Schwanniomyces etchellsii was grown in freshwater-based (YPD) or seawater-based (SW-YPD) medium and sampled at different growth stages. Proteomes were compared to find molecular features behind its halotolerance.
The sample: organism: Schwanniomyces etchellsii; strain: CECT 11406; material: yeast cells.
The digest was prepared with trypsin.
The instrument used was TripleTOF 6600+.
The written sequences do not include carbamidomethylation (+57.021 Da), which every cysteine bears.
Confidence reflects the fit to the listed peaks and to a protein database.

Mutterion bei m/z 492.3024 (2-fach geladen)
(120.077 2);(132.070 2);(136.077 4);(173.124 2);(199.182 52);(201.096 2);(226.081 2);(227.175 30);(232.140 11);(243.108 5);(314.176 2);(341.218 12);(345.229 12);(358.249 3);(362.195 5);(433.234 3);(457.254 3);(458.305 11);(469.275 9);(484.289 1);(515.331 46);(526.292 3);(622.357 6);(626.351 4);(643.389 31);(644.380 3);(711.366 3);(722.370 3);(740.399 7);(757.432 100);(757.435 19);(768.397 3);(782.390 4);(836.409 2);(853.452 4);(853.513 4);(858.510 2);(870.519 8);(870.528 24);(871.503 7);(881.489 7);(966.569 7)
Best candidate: ILNQGLLGR
Probability correct: 99%
Modifications: none; Elemental formula: C43H78N14O12; Monoisotopic mass: 982.5924 Da; Precursor error: -2.2 ppm; Cleavages seen: 7 of 8; Observed mass: 982.590 Da; Order taken from the database: G8-R9
Fragment annotation: a2 (199.182), b2 (227.175), y2 (232.140), internal-NQ (243.108), b3 (341.218), y3 (345.229), y4 (458.305), b4 (469.275), y5 (515.331), b5 (526.292), b6-17 (622.357), y6-17 (626.351), y6 (643.389), y7-17 (740.399), y7 (757.432), y8 (870.519)